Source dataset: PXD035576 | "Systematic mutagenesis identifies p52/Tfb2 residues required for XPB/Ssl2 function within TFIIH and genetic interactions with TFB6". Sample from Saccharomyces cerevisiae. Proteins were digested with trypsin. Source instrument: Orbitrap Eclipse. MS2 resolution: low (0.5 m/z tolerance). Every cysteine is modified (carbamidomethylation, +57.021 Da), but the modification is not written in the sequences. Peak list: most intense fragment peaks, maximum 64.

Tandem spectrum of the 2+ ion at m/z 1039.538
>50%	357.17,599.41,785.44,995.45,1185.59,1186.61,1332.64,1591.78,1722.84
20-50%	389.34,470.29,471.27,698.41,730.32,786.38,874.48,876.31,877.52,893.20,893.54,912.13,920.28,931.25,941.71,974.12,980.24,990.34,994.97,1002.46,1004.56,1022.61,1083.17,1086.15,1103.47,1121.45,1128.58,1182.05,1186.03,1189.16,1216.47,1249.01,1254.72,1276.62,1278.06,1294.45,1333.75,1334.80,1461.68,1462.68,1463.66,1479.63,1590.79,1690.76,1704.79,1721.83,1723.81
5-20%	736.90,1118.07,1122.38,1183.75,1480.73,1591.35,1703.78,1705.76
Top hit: QLFVEEFGDEVSVEIPIK
Confidence in the match: very high, 99%
Lower-ranked matches: none found
Formula: C96H148N20O31
Bond coverage: 10 of 17
Source protein: Single-stranded nucleic acid-binding protein (SBP1, P10080)
Protein positions: 55-72
Species: Saccharomyces cerevisiae
Residues the ladder does not order: Q1-F3, D9-V11, E14-I15, P16-K18
Assignments: {"y3": 357.17, "b3": 389.34, "y4 or b4-H2O": 470.29, "y5": 599.41, "y6": 698.41, "y7": 785.44, "y7 isotope": 786.38, "b7-NH3": 876.31, "b7": 893.54, "y10": 1128.58, "y11": 1185.59, "b11-NH3": 1276.62, "y12": 1332.64, "y12 isotope": 1333.75, "y13": 1461.68, "b13-NH3": 1462.68, "b13-NH3 isotope": 1463.66, "b13": 1479.63, "b13 isotope": 1480.73, "y14": 1590.79, "b15-H2O": 1703.78, "b15": 1721.83, "b15 isotope": 1722.84}